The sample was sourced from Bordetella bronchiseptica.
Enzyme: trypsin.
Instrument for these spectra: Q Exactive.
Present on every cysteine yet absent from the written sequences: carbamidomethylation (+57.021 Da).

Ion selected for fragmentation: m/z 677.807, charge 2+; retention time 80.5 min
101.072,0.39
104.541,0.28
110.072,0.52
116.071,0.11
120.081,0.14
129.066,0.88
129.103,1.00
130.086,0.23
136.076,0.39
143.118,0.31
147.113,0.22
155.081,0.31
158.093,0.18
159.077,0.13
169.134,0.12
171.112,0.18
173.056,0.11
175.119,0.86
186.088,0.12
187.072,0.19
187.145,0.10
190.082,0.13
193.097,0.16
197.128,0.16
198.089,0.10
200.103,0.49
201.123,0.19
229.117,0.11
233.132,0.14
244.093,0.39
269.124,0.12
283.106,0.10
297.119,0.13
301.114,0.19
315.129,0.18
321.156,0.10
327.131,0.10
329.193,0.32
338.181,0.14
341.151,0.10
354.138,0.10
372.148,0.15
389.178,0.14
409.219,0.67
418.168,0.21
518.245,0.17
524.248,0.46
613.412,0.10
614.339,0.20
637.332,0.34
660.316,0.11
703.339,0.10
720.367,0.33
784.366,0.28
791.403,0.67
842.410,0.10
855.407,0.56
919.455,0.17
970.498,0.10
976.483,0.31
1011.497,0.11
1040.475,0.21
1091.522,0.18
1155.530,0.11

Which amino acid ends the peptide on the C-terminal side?
That is arginine (R).

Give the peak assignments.
175.119 y1, 338.181 y2, 409.219 y3, 524.248 y4, 637.332 y5, 784.366 y6, 855.407 y7, 1040.475 y9, 129.066 b2, 200.103 b3, 315.129 b4, 372.148 b5, 158.093 y1-NH3, 321.156 y2-NH3, 720.367 y6-CH4SO, 791.403 y7-CH4SO, 976.483 y9-CH4SO, 297.119 b4-H2O, 354.138 b5-H2O, 101.072 a2, 159.077 int AD-CO, 173.056 int DG, 186.088 int GQ, 187.072 int AD, 201.123 int ID-CO, 229.117 int ID, 244.093 int GAD, 301.114 int DGQ, 136.076 Imm-Y

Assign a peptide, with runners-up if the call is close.
AGADGQAM(ox)IDAYR (99%)